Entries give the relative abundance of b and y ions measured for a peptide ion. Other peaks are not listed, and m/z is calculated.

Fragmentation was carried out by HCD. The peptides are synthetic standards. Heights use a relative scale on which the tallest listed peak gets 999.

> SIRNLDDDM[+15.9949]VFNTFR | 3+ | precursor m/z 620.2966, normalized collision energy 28
(1322.604, 5)[b11]  (1275.531, 4)[y10]  (1175.536, 76)[b10]  (1160.504, 10)[y9]  (1076.468, 242)[b9]
(1045.477, 8)[y8]  (930.450, 141)[y7]  (929.432, 287)[b8]  (829.883, 26)[y13²⁺]  (814.405, 96)[b7]
(783.415, 317)[y6]  (769.351, 7)[b13²⁺]  (699.378, 111)[b6]  (684.346, 999)[y5]  (661.806, 4)[b11²⁺]
(588.272, 25)[b10²⁺]  (584.352, 63)[b5]  (538.737, 230)[b9²⁺]  (537.278, 445)[y4]  (523.242, 8)[y8²⁺]
(471.267, 26)[b4]  (465.729, 107)[y7²⁺]  (465.220, 171)[b8²⁺]  (423.235, 117)[y3]  (407.706, 14)[b7²⁺]
(392.211, 10)[y6²⁺]  (357.224, 30)[b3]  (350.193, 19)[b6²⁺]  (342.677, 34)[y5²⁺]  (322.187, 53)[y2]
(292.679, 3)[b5²⁺]  (201.123, 30)[b2]  (175.119, 49)[y1]

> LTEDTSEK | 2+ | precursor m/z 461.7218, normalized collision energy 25
(809.352, 803)[y7]  (708.305, 999)[y6]  (579.262, 161)[y5]  (464.235, 89)[y4]  (459.209, 12)[b4]
(405.180, 81)[y7²⁺]  (363.187, 13)[y3]  (276.155, 10)[y2]  (215.139, 446)[b2]  (147.113, 36)[y1]

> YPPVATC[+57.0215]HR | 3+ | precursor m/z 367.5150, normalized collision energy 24
(840.414, 65)[y7]  (743.362, 231)[y6]  (644.293, 736)[y5]  (573.256, 161)[y4]  (528.282, 8)[b5]
(472.209, 88)[y3]  (469.237, 562)[y8²⁺]  (457.245, 17)[b4]  (420.711, 999)[y7²⁺]  (372.185, 77)[y6²⁺]
(322.650, 58)[y5²⁺]  (312.178, 60)[y2]  (287.132, 24)[y4²⁺]  (261.123, 116)[b2]  (236.608, 8)[y3²⁺]
(175.119, 73)[y1]

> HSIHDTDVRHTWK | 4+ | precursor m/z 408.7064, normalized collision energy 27
(806.343, 28)[b7]  (650.313, 67)[b11²⁺]  (647.818, 39)[y10²⁺]  (599.789, 34)[b10²⁺]  (590.268, 14)[b5]
(579.289, 244)[y9²⁺]  (571.299, 36)[y4]  (531.260, 16)[b9²⁺]  (521.775, 157)[y8²⁺]  (498.920, 41)[y12³⁺]
(495.904, 75)[b12³⁺]  (475.241, 51)[b4]  (471.251, 55)[y7²⁺]  (433.878, 15)[b11³⁺]  (432.214, 42)[y10³⁺]
(413.738, 999)[y6²⁺]  (403.675, 711)[b7²⁺]  (400.195, 78)[b10³⁺]  (354.509, 15)[b9³⁺]  (346.162, 95)[b6²⁺]
(338.182, 139)[b3]  (333.192, 56)[y2]  (295.638, 225)[b5²⁺]  (238.124, 250)[b4²⁺]  (225.098, 127)[b2]
(147.113, 154)[y1]

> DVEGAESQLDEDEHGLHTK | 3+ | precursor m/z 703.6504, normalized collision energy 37
(1508.698, 82)[y13]  (1421.666, 40)[y12]  (1293.607, 359)[y11]  (1180.523, 508)[y10]  (1065.496, 247)[y9]
(936.453, 191)[y8]  (883.403, 78)[y16²⁺]  (821.426, 230)[y7]  (819.374, 49)[y14²⁺]  (754.852, 159)[y13²⁺]
(711.336, 57)[y12²⁺]  (692.384, 329)[y6]  (647.307, 130)[y11²⁺]  (590.765, 119)[y10²⁺]  (555.325, 475)[y5]
(533.252, 75)[y9²⁺]  (498.303, 89)[y4]  (472.204, 39)[b5]  (468.730, 75)[y8²⁺]  (401.167, 115)[b4]
(385.219, 344)[y3]  (344.145, 147)[b3]  (248.160, 381)[y2]  (215.103, 999)[b2]  (147.113, 202)[y1]

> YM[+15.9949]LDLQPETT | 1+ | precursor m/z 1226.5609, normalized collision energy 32
(877.412, 8)[b7]  (780.360, 263)[b6]  (688.351, 35)[y6]  (652.301, 342)[b5]  (575.267, 85)[y5]
(539.217, 999)[b4]  (447.209, 482)[y4]  (424.190, 294)[b3]  (350.156, 22)[y3]  (311.106, 893)[b2]
(221.113, 76)[y2]  (120.066, 18)[y1]

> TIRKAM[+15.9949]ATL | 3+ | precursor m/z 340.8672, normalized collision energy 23
(788.445, 72)[b7]  (717.408, 125)[b6]  (570.372, 35)[b5]  (460.273, 34)[y8²⁺]  (445.250, 999)[b8²⁺]
(394.726, 456)[b7²⁺]  (371.240, 90)[b3]  (359.207, 88)[b6²⁺]  (233.150, 51)[y2]  (215.139, 240)[b2]
(132.102, 702)[y1]

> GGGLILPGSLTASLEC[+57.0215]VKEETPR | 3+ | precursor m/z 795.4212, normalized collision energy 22
(1050.554, 139)[y19²⁺]  (994.012, 316)[y18²⁺]  (937.470, 999)[y17²⁺]  (888.943, 29)[y16²⁺]  (860.433, 12)[y15²⁺]
(816.917, 12)[y14²⁺]  (760.375, 15)[y13²⁺]  (759.400, 3)[y6]  (752.430, 5)[b9]  (709.851, 4)[y12²⁺]
(674.332, 4)[y11²⁺]  (665.398, 2)[b8]  (631.305, 6)[y5]  (630.816, 2)[y10²⁺]  (608.377, 8)[b7]
(511.324, 310)[b6]  (398.240, 269)[b5]  (373.219, 6)[y3]  (285.156, 153)[b4]  (272.172, 3)[y2]
(172.072, 6)[b3]